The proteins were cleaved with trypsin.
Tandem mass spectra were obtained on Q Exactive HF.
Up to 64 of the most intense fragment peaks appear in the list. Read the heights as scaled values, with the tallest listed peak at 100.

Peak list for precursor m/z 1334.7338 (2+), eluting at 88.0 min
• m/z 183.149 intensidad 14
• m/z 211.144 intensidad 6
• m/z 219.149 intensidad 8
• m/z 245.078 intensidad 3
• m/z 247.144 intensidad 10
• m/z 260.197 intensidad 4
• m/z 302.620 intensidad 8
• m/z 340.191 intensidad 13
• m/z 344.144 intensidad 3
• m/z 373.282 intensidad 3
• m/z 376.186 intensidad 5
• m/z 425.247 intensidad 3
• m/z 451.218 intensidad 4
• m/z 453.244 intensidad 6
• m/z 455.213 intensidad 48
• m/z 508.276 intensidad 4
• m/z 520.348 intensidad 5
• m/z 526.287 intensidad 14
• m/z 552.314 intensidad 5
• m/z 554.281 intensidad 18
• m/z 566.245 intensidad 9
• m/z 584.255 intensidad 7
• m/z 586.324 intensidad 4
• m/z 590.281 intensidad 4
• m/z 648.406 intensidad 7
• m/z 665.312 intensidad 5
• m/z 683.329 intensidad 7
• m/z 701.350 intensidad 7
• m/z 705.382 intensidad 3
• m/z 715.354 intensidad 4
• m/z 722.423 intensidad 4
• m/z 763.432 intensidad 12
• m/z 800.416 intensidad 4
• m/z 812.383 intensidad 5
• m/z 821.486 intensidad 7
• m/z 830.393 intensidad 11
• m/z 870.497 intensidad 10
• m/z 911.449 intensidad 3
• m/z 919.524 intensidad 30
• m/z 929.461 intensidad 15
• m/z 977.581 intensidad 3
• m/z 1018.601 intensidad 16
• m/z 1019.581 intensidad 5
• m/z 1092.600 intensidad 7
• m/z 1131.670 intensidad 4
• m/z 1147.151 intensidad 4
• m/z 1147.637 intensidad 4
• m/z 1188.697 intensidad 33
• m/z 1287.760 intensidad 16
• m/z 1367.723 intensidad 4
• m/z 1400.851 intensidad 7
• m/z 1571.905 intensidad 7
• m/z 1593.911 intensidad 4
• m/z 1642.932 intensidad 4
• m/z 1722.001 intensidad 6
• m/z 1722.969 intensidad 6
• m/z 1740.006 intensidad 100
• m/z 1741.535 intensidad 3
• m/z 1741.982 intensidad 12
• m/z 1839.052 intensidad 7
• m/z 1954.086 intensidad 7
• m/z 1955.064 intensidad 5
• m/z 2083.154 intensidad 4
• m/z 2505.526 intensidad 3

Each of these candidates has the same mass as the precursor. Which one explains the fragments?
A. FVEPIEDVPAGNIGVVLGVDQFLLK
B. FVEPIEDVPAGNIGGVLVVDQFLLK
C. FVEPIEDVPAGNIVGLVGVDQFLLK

Option C, FVEPIEDVPAGNIVGLVGVDQFLLK. The b and y ions that match come to 23 for A, 21 for B and 25 for C.

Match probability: 99%
Peaks accounted for: y17 at 1740.006, int(PIED) at 455.213, y11 at 1188.697, y8 at 919.524, int(PIEDV) at 554.281, y12 at 1287.760, y9 at 1018.601, b8 at 929.461, int(PI-CO) at 183.149, y6 at 763.432, b7 at 830.393, b2 at 247.144, y17^2+ at 870.497, a2 at 219.149, y5 at 648.406, y15 at 1571.905, y19 at 1954.086, y18 at 1839.052, y13 at 1400.851, int(PAGNI) at 453.244, int(PI) at 211.144, y17-H2O at 1722.001, y17-NH3 at 1722.969, b7-H2O at 812.383, y4 at 520.348, b3 at 376.186, int(PAGNIV) at 552.314, b6 at 715.354, y22^2+ at 1147.151, y10 at 1131.670, y16 at 1642.932, y2 at 260.197, y20 at 2083.154, b5 at 586.324, int(EDV) at 344.144, int(ED) at 245.078, b8-H2O at 911.449, y3 at 373.282